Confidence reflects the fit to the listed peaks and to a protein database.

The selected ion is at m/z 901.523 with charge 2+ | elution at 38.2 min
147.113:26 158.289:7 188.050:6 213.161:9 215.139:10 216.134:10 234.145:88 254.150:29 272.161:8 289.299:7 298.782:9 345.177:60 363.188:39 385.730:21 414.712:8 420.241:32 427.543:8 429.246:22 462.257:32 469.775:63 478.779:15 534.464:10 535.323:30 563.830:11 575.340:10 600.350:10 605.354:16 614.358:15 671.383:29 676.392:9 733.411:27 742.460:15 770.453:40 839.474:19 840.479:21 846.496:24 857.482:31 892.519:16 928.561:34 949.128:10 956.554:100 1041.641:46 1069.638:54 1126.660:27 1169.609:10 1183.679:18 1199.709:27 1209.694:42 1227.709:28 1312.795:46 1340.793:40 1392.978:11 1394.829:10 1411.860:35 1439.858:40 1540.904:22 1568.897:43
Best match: RITTGAAVSVIGTLVESK, 0.99
Calculated mass: 1801.0309 Da
From protein: Asparagine--tRNA ligase (asnC, A5FME6)
Position in protein: 61-78
Taxon: Flavobacterium johnsoniae
Measured neutral mass: 1801.031 Da
Order not shown by the fragments: R1-A6
Assigned peaks:
147.113 26 y1+
158.289 7 ?
188.050 6 ?
213.161 9 VI internal
215.139 10 IT internal
216.134 10 y2-H2O+
234.145 88 y2+
254.150 29 IGT-H2O internal
272.161 8 IGT internal
289.299 7 ?
298.782 9 ?
345.177 60 y3-H2O+
363.188 39 y3+
385.730 21 ?
414.712 8 ?
420.241 32 b9-H2O++
427.543 8 ?
429.246 22 b9++
462.257 32 y4+
469.775 63 b10-H2O++
478.779 15 b10++
534.464 10 ?
535.323 30 b11++
563.830 11 b12++
575.340 10 y5+
600.350 10 b6+
605.354 16 b13-H2O++
614.358 15 b13++
671.383 29 b7+
676.392 9 y6+
733.411 27 y7+
742.460 15 a8+
770.453 40 b8+
839.474 19 b9-H2O+
840.479 21 ?
846.496 24 y8+
857.482 31 b9+
892.519 16 prec-H2O++
928.561 34 a10+
949.128 10 ?
956.554 100 b10+
1041.641 46 a11+
1069.638 54 b11+
1126.660 27 b12+
1169.609 10 ?
1183.679 18 ?
1199.709 27 a13+
1209.694 42 b13-H2O+
1227.709 28 b13+
1312.795 46 a14+
1340.793 40 b14+
1392.978 11 ?
1394.829 10 ?
1411.860 35 a15+
1439.858 40 b15+
1540.904 22 a16+
1568.897 43 b16+

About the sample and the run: The sample was prepared from Flavobacterium johnsoniae UW101. Sample conditions: strain: UW101; extract: SDS-PAGE gel bands, trypsin digest. Cleavage enzyme: trypsin. MS used: Orbitrap Fusion Lumos.